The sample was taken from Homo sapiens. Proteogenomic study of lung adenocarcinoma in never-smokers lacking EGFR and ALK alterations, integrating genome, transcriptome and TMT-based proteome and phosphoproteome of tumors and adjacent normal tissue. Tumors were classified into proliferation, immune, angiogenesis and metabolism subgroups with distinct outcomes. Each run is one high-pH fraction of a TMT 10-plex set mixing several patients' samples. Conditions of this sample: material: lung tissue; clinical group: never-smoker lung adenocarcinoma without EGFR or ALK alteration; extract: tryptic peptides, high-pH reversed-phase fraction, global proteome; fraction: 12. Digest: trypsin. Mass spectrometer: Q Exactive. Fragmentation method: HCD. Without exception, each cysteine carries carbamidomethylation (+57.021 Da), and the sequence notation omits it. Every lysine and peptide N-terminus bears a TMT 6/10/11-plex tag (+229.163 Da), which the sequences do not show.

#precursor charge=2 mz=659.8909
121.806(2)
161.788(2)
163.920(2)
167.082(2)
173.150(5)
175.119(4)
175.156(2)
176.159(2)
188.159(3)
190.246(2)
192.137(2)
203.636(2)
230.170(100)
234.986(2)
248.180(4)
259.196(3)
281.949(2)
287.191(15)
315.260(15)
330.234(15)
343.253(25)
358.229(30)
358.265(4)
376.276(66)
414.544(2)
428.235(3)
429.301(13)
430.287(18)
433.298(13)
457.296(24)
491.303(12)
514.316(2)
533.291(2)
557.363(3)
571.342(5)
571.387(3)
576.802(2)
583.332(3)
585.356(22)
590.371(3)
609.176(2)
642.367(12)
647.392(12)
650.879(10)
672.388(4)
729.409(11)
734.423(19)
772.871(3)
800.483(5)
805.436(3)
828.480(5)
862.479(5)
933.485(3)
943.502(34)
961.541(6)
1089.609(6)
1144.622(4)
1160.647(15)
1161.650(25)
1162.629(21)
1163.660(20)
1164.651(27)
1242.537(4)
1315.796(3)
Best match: GAVQSGVDK
Confidence: 99%
Modifications: only the fixed ones
Formula: C51[13C]8H101N13[15N]2O18
Monoisotopic mass: 1317.7658 Da
Error: +1.1 ppm
Matched intensity: 59%
Bond coverage: 8 of 8
Protein match: Perilipin-3 (PLIN3, O60664)
Protein positions: 156-164
Protein's organism: Homo sapiens
Measured neutral mass: 1317.767 Da
Marked peaks:
230.170,intact tag
259.196,a1
287.191,b1
330.234,a2
358.229,b2
358.265,y1-H2O
376.276,y1
429.301,a3
457.296,b3
491.303,y2
557.363,a4
585.356,b4
590.371,y3
647.392,y4
650.879,precursor-H2O++
672.388,b5
729.409,b6
734.423,y5
800.483,a7
828.480,b7
862.479,y6
943.502,b8